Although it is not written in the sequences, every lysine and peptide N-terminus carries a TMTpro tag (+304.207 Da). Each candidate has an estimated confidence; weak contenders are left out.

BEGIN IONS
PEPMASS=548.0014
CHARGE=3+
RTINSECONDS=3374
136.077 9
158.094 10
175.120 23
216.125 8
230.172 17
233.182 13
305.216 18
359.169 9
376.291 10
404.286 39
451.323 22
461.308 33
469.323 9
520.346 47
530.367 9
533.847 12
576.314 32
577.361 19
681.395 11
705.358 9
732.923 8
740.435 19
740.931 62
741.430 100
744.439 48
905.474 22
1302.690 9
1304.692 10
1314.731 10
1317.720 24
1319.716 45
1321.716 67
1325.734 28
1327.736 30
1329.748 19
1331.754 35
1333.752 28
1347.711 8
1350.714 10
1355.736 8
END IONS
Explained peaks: y1 +R 175.120; y5 576.314; y6 +E 705.358; y8 +SL 905.474; b3++ +KSL 469.323; b4++ +E 533.847; b5++ +S 577.361; y1-NH3 158.094; y3-NH3 359.169; intact tag 305.216
Match: KSLESINSR [0.99]
Modifications: only the fixed ones | Formula: C58[13C]14H126N16[15N]4O22 | Explained intensity: 17% | Source protein: Large ribosomal subunit protein eL30 (Rpl30, P62889) | Position in protein: 9-17 | Taxon: Mus musculus | Neutral mass: 1640.982 Da

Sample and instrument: Organism of origin: Mus musculus. Protein digestion was performed with trypsin. The instrument in this experiment was Orbitrap Exploris 480; ions were fragmented by HCD.